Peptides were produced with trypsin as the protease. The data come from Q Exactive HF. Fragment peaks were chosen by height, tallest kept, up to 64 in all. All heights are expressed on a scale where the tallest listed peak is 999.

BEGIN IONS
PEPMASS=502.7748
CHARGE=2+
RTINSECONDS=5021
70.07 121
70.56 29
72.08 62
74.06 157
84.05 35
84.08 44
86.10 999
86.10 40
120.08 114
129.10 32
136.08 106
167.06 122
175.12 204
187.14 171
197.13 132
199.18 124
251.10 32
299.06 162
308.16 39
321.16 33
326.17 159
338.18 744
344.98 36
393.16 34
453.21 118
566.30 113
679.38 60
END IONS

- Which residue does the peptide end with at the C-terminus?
  Arginine [R].

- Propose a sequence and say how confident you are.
  (-17.03)-QITLLDYR
Estimated probability: 0.99

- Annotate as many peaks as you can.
  y1 at 175.12 | y2 at 338.18 | y3 at 453.21 | y4 at 566.30 | y5 at 679.38 | b3 at 326.17 | y2-NH3 at 321.16 | b3-H2O at 308.16 | a1 at 84.05 | a2 at 197.13 | imm(T) at 74.06 | imm(L/I) at 86.10 | imm(Y) at 136.08